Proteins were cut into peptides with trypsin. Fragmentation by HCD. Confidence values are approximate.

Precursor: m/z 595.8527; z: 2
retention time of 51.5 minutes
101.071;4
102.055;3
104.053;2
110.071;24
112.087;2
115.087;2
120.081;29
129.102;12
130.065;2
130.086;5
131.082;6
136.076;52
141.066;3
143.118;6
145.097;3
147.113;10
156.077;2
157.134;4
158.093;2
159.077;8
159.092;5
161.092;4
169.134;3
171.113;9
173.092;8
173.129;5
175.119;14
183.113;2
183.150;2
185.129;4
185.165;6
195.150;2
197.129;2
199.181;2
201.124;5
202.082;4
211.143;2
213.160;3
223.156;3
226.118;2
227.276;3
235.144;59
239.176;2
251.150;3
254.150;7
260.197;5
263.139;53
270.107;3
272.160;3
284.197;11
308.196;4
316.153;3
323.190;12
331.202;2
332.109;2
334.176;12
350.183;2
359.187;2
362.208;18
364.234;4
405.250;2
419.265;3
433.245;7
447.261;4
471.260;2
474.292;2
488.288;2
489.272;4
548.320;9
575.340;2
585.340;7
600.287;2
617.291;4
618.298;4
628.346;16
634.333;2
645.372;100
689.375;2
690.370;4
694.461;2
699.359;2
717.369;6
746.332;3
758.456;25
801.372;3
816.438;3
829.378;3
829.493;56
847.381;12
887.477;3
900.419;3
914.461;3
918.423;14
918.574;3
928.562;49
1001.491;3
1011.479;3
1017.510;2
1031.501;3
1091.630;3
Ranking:
- VYVALPPLYR (confidence 99%)
Elemental formula: C59H91N13O13 | Calculated mass: 1189.6859 Da | Precursor mass error: +4.1 ppm | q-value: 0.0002 | Measured neutral mass: 1189.691 Da
What each peak is:
645.372: y5
235.144: a2
829.493: y7
263.139: b2
136.076: immonium Y
928.562: y8
758.456: y6
362.208: b3
628.346: y5-17
175.119: y1
323.190: y5^2
334.176: YVA internal
284.197: VAL internal
548.320: y4
171.113: VA internal
433.245: b4
143.118: VA-28 internal
157.134: AL-28 internal
308.196: LPP internal
185.129: AL internal
447.261: YVAL internal
1091.630: y9
471.260: PPLY internal
405.250: a4
211.143: LP internal
183.150: LP-28 internal
158.093: y1-17
112.087: immonium R-17